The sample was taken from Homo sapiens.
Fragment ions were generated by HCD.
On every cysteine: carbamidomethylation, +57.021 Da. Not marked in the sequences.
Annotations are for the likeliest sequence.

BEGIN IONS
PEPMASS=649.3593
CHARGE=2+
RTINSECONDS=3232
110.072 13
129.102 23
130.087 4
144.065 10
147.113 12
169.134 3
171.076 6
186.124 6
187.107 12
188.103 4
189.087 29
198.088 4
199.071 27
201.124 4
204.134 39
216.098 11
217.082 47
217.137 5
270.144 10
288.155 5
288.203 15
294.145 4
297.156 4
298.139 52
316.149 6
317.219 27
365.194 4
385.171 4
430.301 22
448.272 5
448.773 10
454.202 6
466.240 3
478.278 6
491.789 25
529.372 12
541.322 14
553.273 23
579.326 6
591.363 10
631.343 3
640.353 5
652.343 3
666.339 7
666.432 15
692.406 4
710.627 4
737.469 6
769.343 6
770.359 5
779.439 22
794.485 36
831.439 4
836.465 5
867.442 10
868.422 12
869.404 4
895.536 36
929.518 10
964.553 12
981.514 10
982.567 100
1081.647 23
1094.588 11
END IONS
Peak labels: 147.113 -> y1 +K, 204.134 -> y2 +G, 317.219 -> y3 +L, 430.301 -> y4 +L, 529.372 -> y5 +V, 666.432 -> y6 +H, 737.469 -> y7 +A, 794.485 -> y8 +G, 895.536 -> y9 +T, 448.272 -> y9++, 982.567 -> y10 +S, 491.789 -> y10++, 1081.647 -> y11 +V, 541.322 -> y11++, 217.082 -> b2 +N(deam)T, 316.149 -> b3 +V, 769.343 -> b8, 385.171 -> b8++, 868.422 -> b9 +V, 981.514 -> b10 +L, 1094.588 -> b11 +L, 129.102 -> y1-H2O, 130.087 -> y1-NH3, 186.124 -> y2-H2O, 187.107 -> y2-NH3, 964.553 -> y10-H2O, 199.071 -> b2-H2O, 298.139 -> b3-H2O, 189.087 -> a2, 288.155 -> a3, 640.353 -> precursor-H2O++, 201.124 -> int(TV), 365.194 -> int(GAHV), 110.072 -> H immonium
Best hit: N(deam)TVSTGAHVLLGK (confidence 0.99)
Formula: C56H96N16O19
Cleavages seen: 11 of 12
Source protein: Glucokinase regulatory protein (GCKR, Q14397)
Position in protein: 487-499
Measured neutral mass: 1296.704 Da
Order not shown by the fragments: N1-T2